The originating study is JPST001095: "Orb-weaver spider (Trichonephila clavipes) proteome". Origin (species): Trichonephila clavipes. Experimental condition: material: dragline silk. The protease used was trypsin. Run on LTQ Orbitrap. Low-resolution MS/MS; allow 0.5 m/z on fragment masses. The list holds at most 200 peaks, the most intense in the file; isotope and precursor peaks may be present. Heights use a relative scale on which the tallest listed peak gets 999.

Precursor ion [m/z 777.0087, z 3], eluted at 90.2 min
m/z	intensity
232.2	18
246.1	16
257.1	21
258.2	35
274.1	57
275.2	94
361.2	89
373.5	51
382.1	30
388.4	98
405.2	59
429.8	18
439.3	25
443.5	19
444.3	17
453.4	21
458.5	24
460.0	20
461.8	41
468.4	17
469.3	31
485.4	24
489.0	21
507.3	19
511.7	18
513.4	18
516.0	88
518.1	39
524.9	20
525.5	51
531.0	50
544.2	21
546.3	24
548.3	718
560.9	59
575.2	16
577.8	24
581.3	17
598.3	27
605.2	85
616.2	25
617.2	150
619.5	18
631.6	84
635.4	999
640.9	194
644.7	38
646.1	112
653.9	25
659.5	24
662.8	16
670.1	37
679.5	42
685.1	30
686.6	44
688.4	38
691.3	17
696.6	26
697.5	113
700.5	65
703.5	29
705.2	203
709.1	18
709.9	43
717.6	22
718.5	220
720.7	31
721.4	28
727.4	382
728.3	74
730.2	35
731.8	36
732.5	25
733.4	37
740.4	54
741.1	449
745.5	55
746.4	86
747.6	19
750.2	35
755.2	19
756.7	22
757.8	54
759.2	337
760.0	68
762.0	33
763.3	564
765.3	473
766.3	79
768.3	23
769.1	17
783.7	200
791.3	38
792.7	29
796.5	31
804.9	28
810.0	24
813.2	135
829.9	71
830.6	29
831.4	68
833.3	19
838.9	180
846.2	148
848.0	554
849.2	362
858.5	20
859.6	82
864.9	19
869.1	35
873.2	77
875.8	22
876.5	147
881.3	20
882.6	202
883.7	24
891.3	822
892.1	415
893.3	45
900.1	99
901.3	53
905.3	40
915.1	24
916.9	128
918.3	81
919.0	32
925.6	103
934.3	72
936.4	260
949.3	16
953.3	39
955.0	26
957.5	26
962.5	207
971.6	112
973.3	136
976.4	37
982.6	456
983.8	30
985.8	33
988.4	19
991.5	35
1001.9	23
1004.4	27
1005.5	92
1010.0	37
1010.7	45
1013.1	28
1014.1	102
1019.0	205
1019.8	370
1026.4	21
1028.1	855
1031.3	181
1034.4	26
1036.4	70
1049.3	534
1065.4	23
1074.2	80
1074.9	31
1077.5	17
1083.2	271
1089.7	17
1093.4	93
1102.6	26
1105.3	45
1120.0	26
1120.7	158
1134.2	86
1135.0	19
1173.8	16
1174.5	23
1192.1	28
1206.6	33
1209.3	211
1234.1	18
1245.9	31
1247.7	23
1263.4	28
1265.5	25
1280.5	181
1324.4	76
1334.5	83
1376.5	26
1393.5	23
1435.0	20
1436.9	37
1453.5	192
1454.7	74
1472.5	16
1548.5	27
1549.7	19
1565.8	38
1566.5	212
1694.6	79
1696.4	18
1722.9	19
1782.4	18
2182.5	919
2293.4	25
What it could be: {"C[Carbamidomethyl]ISTSGDQSLC[Carbamidomethyl]DELQSC[Carbamidomethyl]IQK": 0.99}
Modifications: carbamidomethylation on C1, carbamidomethylation on C11 and carbamidomethylation on C17; Mass error: +0.5 ppm; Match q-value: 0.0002; Protein: Spider silk-constituting element SpiCE-NMa4 (SpiCE-NMa4, A0A8X7BL84); Residues: 39-58; Order taken from the database: C1-I2, S3-T4, S5-D7
Peak assignments: [(275.2, "y2 +QK"), (388.4, "y3 +I"), (548.3, "y4 +C[Carbamidomethyl]"), (635.4, "y5 +S"), (763.3, "y6 +Q"), (876.5, "y7 +L"), (1005.5, "y8 +E"), (1120.7, "y9 +D"), (1280.5, "y10 +C[Carbamidomethyl]"), (640.9, "y10 2+"), (1393.5, "y11 +L"), (697.5, "y11 2+"), (741.1, "y12 2+ +S"), (804.9, "y13 2+ +Q"), (934.3, "y16 2+ +SGD"), (274.1, "b2 +C[Carbamidomethyl]I"), (936.4, "b9"), (1049.3, "b10 +L"), (1209.3, "b11 +C[Carbamidomethyl]"), (605.2, "b11 2+"), (1324.4, "b12 +D"), (1453.5, "b13 +E"), (727.4, "b13 2+"), (1566.5, "b14 +L"), (783.7, "b14 2+"), (1694.6, "b15 +Q"), (848.0, "b15 2+"), (971.6, "b17 2+ +SC[Carbamidomethyl]"), (1028.1, "b18 2+ +I"), (2182.5, "b19 +Q"), (617.2, "y5-H2O"), (746.4, "y6-NH3"), (925.6, "y16-H2O 2+"), (918.3, "b9-H2O"), (1031.3, "b10-H2O"), (516.0, "b10-H2O 2+"), (838.9, "b15-H2O 2+"), (962.5, "b17-H2O 2+"), (1019.0, "b18-H2O 2+"), (1083.2, "b19-H2O 2+"), (361.2, "b3 or b7 2+"), (891.3, "b16 2+ or y15 2+"), (1454.7, "b13 iso1")]